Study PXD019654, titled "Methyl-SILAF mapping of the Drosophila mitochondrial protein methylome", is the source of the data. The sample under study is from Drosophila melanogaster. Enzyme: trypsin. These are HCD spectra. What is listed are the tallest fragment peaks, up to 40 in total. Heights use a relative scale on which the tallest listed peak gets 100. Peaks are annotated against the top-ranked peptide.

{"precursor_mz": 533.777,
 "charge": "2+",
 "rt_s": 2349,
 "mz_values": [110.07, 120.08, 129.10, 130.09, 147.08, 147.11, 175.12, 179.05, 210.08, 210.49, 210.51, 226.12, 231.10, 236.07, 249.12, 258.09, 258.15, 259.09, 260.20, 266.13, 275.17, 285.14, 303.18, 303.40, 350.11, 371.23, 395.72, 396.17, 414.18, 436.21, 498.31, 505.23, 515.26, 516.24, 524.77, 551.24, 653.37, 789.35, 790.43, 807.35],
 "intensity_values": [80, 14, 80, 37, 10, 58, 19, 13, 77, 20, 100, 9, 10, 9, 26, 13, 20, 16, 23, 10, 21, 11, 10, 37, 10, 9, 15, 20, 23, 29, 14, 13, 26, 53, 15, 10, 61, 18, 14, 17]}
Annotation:
147.11 y1 +K
260.20 y2 +I
653.37 y5 +HQQ
790.43 y6 +H
395.72 y6^2+
414.18 b3 +EFH
551.24 b4 +H
807.35 b6 +QQ
129.10 y1-H2O
130.09 y1-NH3
371.23 y3-NH3
498.31 y4-H2O
396.17 b3-H2O
789.35 b6-H2O
249.12 a2
524.77 parent-H2O^2+
266.13 HQ internal
285.14 FH internal
110.07 immonium H
120.08 immonium F
Proposed peptide: EFHHQQIK - confident
Bond coverage: 5 of 7
Measured neutral mass: 1065.539 Da